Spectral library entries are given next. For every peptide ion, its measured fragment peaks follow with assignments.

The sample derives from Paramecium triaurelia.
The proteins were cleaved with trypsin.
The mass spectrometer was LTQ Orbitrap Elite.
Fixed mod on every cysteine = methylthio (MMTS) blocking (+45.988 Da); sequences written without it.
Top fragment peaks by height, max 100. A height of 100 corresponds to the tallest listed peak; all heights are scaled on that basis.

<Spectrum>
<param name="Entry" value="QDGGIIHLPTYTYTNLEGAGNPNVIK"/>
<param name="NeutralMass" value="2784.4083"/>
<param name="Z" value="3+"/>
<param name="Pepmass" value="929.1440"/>
<ms2>
<p x="136.075" h="19" ion="Imm-Y"/>
<p x="147.112" h="7" ion="y1"/>
<p x="216.097" h="8" ion="a2"/>
<p x="228.138" h="5"/>
<p x="237.123" h="5" ion="int. TY-CO"/>
<p x="244.092" h="6" ion="b2"/>
<p x="260.196" h="11" ion="y2"/>
<p x="265.117" h="5" ion="int. TY"/>
<p x="311.171" h="6" ion="int. PNV"/>
<p x="329.176" h="3"/>
<p x="348.155" h="5"/>
<p x="379.161" h="4" ion="int. YTN"/>
<p x="471.220" h="4" ion="b5"/>
<p x="482.236" h="3"/>
<p x="556.311" h="3" ion="y11++"/>
<p x="566.292" h="3" ion="b6-H2O"/>
<p x="570.361" h="32" ion="y5"/>
<p x="575.301" h="4"/>
<p x="584.307" h="6" ion="b6"/>
<p x="589.302" h="3" ion="b11-H2O++"/>
<p x="598.305" h="3" ion="b11++"/>
<p x="610.294" h="4"/>
<p x="630.818" h="12"/>
<p x="639.827" h="25" ion="b12-H2O++"/>
<p x="648.833" h="14" ion="b12++"/>
<p x="684.405" h="6" ion="y6"/>
<p x="704.340" h="6" ion="b7-NH3"/>
<p x="707.361" h="5"/>
<p x="712.849" h="6"/>
<p x="716.364" h="7"/>
<p x="721.360" h="20" ion="b7"/>
<p x="723.384" h="3"/>
<p x="730.366" h="8" ion="b13++"/>
<p x="739.341" h="4"/>
<p x="741.426" h="36" ion="y7"/>
<p x="758.380" h="3"/>
<p x="762.875" h="11"/>
<p x="771.882" h="28" ion="b14-H2O++"/>
<p x="780.888" h="12" ion="b14++"/>
<p x="806.423" h="6"/>
<p x="811.389" h="3"/>
<p x="812.465" h="16" ion="y8"/>
<p x="816.425" h="13"/>
<p x="820.394" h="9"/>
<p x="823.903" h="4"/>
<p x="828.905" h="27" ion="b15-H2O++"/>
<p x="834.446" h="22" ion="b8"/>
<p x="837.909" h="17" ion="b15++"/>
<p x="852.435" h="5"/>
<p x="869.484" h="100" ion="y9"/>
<p x="876.932" h="5"/>
<p x="880.453" h="4"/>
<p x="885.940" h="23" ion="b16-NH3++"/>
<p x="894.451" h="17" ion="b16++"/>
<p x="917.466" h="9"/>
<p x="919.461" h="3" ion="y17-NH3++"/>
<p x="923.134" h="10" ion="precursor-H2O+++"/>
<p x="927.464" h="10"/>
<p x="937.457" h="5"/>
<p x="941.456" h="5"/>
<p x="949.966" h="8" ion="b17-H2O++"/>
<p x="954.465" h="4"/>
<p x="958.969" h="5" ion="b17++"/>
<p x="967.478" h="4" ion="y18-H2O++"/>
<p x="976.488" h="4" ion="y18++"/>
<p x="978.472" h="5" ion="b18-H2O++"/>
<p x="980.514" h="11" ion="y10-H2O"/>
<p x="991.501" h="4"/>
<p x="998.526" h="83" ion="y10"/>
<p x="1008.513" h="4"/>
<p x="1015.524" h="5" ion="b10-NH3"/>
<p x="1032.547" h="6" ion="b10"/>
<p x="1036.532" h="7"/>
<p x="1067.510" h="10"/>
<p x="1111.611" h="26" ion="y11"/>
<p x="1117.569" h="5"/>
<p x="1127.605" h="5"/>
<p x="1150.591" h="4"/>
<p x="1178.589" h="8" ion="b11-NH3"/>
<p x="1195.608" h="11" ion="b11"/>
<p x="1204.593" h="3"/>
<p x="1208.625" h="4" ion="y12-NH3"/>
<p x="1225.653" h="23" ion="y12"/>
<p x="1234.609" h="3"/>
<p x="1261.624" h="7"/>
<p x="1278.639" h="12" ion="b12-H2O"/>
<p x="1291.624" h="5"/>
<p x="1296.657" h="10" ion="b12"/>
<p x="1309.670" h="5" ion="y13-NH3"/>
<p x="1326.704" h="16" ion="y13"/>
<p x="1331.700" h="3"/>
<p x="1340.651" h="5"/>
<p x="1361.635" h="4"/>
<p x="1378.648" h="6"/>
<p x="1441.702" h="6" ion="b13-H2O"/>
<p x="1459.722" h="8" ion="b13"/>
<p x="1489.758" h="4" ion="y14"/>
<p x="1542.758" h="5" ion="b14-H2O"/>
<p x="1560.759" h="5" ion="b14"/>
<p x="1674.820" h="4" ion="b15"/>
</ms2>
</Spectrum>
Certainty: almost certain

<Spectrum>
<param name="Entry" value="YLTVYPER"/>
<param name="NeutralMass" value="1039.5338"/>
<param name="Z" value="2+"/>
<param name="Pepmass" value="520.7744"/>
<ms2>
<p x="136.076" h="77" ion="Imm-Y"/>
<p x="155.118" h="2"/>
<p x="173.129" h="11"/>
<p x="175.119" h="8" ion="y1"/>
<p x="183.113" h="5"/>
<p x="187.144" h="2" ion="int. LT-CO"/>
<p x="201.120" h="5"/>
<p x="215.139" h="3" ion="int. LT"/>
<p x="228.134" h="3"/>
<p x="244.162" h="3"/>
<p x="249.160" h="82" ion="a2"/>
<p x="277.155" h="27" ion="b2"/>
<p x="282.638" h="2"/>
<p x="296.197" h="2"/>
<p x="341.215" h="8"/>
<p x="360.192" h="12" ion="b3-H2O"/>
<p x="378.202" h="8" ion="b3"/>
<p x="384.188" h="8" ion="y3-NH3"/>
<p x="401.214" h="23" ion="y3"/>
<p x="430.241" h="6" ion="y7-H2O++"/>
<p x="431.271" h="4"/>
<p x="438.271" h="22"/>
<p x="457.209" h="4"/>
<p x="459.263" h="3" ion="b4-H2O"/>
<p x="469.225" h="3"/>
<p x="511.770" h="5" ion="precursor-H2O++"/>
<p x="512.796" h="7"/>
<p x="547.252" h="3" ion="y4-NH3"/>
<p x="564.278" h="45" ion="y4"/>
<p x="587.319" h="3"/>
<p x="663.347" h="25" ion="y5"/>
<p x="720.368" h="2"/>
<p x="746.383" h="2" ion="y6-H2O"/>
<p x="764.394" h="100" ion="y6"/>
<p x="774.381" h="5"/>
<p x="815.468" h="5"/>
<p x="859.468" h="3" ion="y7-H2O"/>
<p x="877.479" h="10" ion="y7"/>
</ms2>
</Spectrum>
Certainty: almost certain

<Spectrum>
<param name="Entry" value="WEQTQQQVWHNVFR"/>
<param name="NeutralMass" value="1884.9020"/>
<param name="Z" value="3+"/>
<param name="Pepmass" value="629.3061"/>
<ms2>
<p x="101.070" h="10" ion="Imm-Q"/>
<p x="103.183" h="5"/>
<p x="104.992" h="5"/>
<p x="111.578" h="4"/>
<p x="120.087" h="25"/>
<p x="122.574" h="5"/>
<p x="125.344" h="5"/>
<p x="130.064" h="20"/>
<p x="132.081" h="14"/>
<p x="136.075" h="6"/>
<p x="146.073" h="6"/>
<p x="159.099" h="100"/>
<p x="167.250" h="5"/>
<p x="170.062" h="38"/>
<p x="175.118" h="7" ion="y1"/>
<p x="179.718" h="6"/>
<p x="183.147" h="12"/>
<p x="184.951" h="5"/>
<p x="187.107" h="14"/>
<p x="193.368" h="5"/>
<p x="196.334" h="6"/>
<p x="204.131" h="12"/>
<p x="206.195" h="10"/>
<p x="216.107" h="27"/>
<p x="217.075" h="13"/>
<p x="219.112" h="15"/>
<p x="221.938" h="7"/>
<p x="240.098" h="10"/>
<p x="253.099" h="5"/>
<p x="257.682" h="8"/>
<p x="267.412" h="5"/>
<p x="271.947" h="5"/>
<p x="288.134" h="21" ion="a2"/>
<p x="299.101" h="13"/>
<p x="316.131" h="20" ion="b2"/>
<p x="319.162" h="12"/>
<p x="322.189" h="12" ion="y2"/>
<p x="336.683" h="6" ion="y5++"/>
<p x="351.106" h="6"/>
<p x="358.427" h="5"/>
<p x="498.256" h="6"/>
<p x="499.736" h="7"/>
<p x="522.487" h="7"/>
<p x="535.303" h="28" ion="y4"/>
<p x="556.264" h="6"/>
<p x="559.304" h="18"/>
<p x="662.842" h="12" ion="y10-NH3++"/>
<p x="672.358" h="41" ion="y5"/>
<p x="677.834" h="25"/>
<p x="686.320" h="11"/>
<p x="721.872" h="44" ion="y11++"/>
<p x="777.383" h="33" ion="y12-NH3++"/>
<p x="785.907" h="38" ion="y12++"/>
<p x="832.938" h="16"/>
<p x="841.426" h="39" ion="y6-NH3"/>
<p x="850.421" h="48" ion="y13++"/>
<p x="858.440" h="64" ion="y6"/>
<p x="957.519" h="20" ion="y7"/>
<p x="1213.646" h="19" ion="y9"/>
</ms2>
</Spectrum>
Certainty: almost certain

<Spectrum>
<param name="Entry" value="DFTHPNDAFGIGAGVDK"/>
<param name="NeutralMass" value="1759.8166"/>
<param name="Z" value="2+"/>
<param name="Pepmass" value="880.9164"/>
<ms2>
<p x="110.071" h="39" ion="Imm-H"/>
<p x="120.081" h="1" ion="Imm-F"/>
<p x="130.083" h="5"/>
<p x="136.076" h="1"/>
<p x="147.113" h="11" ion="y1"/>
<p x="157.075" h="1"/>
<p x="159.094" h="4"/>
<p x="175.119" h="1"/>
<p x="187.113" h="1"/>
<p x="191.085" h="2"/>
<p x="193.107" h="2"/>
<p x="202.083" h="2"/>
<p x="208.072" h="2"/>
<p x="211.119" h="5" ion="int. TH-CO"/>
<p x="219.081" h="1"/>
<p x="226.118" h="2"/>
<p x="235.112" h="5"/>
<p x="239.114" h="7" ion="int. TH"/>
<p x="244.128" h="3" ion="y2-H2O"/>
<p x="262.138" h="24" ion="y2"/>
<p x="272.124" h="2" ion="int. GVD"/>
<p x="327.128" h="1" ion="int. PND"/>
<p x="346.138" h="2" ion="b3-H2O"/>
<p x="351.167" h="2"/>
<p x="355.140" h="2"/>
<p x="364.150" h="4" ion="b3"/>
<p x="400.184" h="3"/>
<p x="418.230" h="15" ion="y4"/>
<p x="455.204" h="8"/>
<p x="457.180" h="3"/>
<p x="473.214" h="24" ion="a4"/>
<p x="483.199" h="17" ion="b4-H2O"/>
<p x="489.267" h="7" ion="y5"/>
<p x="501.210" h="45" ion="b4"/>
<p x="546.289" h="28" ion="y6"/>
<p x="596.266" h="2"/>
<p x="630.816" h="5" ion="y13++"/>
<p x="636.785" h="3" ion="b12++"/>
<p x="659.372" h="4" ion="y7"/>
<p x="690.339" h="8" ion="y14-H2O++"/>
<p x="699.344" h="20" ion="y14++"/>
<p x="712.304" h="3" ion="b6"/>
<p x="716.397" h="12" ion="y8"/>
<p x="749.868" h="8" ion="y15++"/>
<p x="771.883" h="3"/>
<p x="823.402" h="7" ion="y16++"/>
<p x="827.329" h="7" ion="b7"/>
<p x="863.466" h="6" ion="y9"/>
<p x="871.908" h="21" ion="precursor-H2O++"/>
<p x="898.370" h="6" ion="b8"/>
<p x="934.500" h="11" ion="y10"/>
<p x="940.439" h="4"/>
<p x="999.481" h="2"/>
<p x="1045.437" h="8" ion="b9"/>
<p x="1049.528" h="4" ion="y11"/>
<p x="1053.520" h="3"/>
<p x="1102.458" h="10" ion="b10"/>
<p x="1114.515" h="4"/>
<p x="1154.569" h="6"/>
<p x="1163.569" h="6" ion="y12"/>
<p x="1187.541" h="3" ion="a11"/>
<p x="1215.541" h="15" ion="b11"/>
<p x="1242.606" h="5" ion="y13-H2O"/>
<p x="1260.622" h="100" ion="y13"/>
<p x="1267.659" h="2"/>
<p x="1272.563" h="5" ion="b12"/>
<p x="1343.603" h="6" ion="b13"/>
<p x="1397.672" h="4" ion="y14"/>
<p x="1400.620" h="7" ion="b14"/>
<p x="1499.690" h="7" ion="b15"/>
<p x="1614.723" h="4" ion="b16"/>
</ms2>
</Spectrum>
Certainty: almost certain